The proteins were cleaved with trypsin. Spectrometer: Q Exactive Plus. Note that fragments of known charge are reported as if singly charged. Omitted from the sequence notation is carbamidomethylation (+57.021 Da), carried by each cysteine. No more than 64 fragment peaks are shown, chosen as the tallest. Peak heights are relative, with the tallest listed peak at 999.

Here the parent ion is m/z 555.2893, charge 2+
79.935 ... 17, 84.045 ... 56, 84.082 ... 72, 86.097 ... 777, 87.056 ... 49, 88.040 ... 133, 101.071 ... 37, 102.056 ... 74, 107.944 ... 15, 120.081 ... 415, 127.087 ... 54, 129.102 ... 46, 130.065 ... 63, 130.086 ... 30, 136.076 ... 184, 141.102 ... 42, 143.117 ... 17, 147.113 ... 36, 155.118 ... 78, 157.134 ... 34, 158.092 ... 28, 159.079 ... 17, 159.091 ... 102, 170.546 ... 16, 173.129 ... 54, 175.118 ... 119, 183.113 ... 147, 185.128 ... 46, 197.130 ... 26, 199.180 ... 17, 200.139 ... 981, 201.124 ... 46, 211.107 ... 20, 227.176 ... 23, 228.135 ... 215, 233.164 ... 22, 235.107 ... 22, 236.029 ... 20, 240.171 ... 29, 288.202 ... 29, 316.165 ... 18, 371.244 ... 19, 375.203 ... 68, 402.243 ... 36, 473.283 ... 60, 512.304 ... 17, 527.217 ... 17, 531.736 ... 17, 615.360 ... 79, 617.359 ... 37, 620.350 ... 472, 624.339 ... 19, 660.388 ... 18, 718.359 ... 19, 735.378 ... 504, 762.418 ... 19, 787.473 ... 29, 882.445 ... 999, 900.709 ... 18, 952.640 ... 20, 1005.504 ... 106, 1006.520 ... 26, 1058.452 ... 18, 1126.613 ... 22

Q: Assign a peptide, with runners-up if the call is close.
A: NLFDFANLR
Assignment confidence: secure

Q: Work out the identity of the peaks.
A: 175.118 [y1] | 288.202 [y2] | 402.243 [y3] | 473.283 [y4] | 620.350 [y5] | 735.378 [y6] | 882.445 [y7] | 228.135 [b2] | 375.203 [b3] | 158.092 [y1-NH3] | 718.359 [y6-NH3] | 211.107 [b2-NH3] | 87.056 [a1] | 200.139 [a2] | 86.097 [imm L/I] | 88.040 [imm D] | 120.081 [imm F]

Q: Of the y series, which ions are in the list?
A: y1, y2, y3, y4, y5, y6 and y7.

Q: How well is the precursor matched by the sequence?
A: Error in ppm: -2.2 (calculated m/z 555.2905).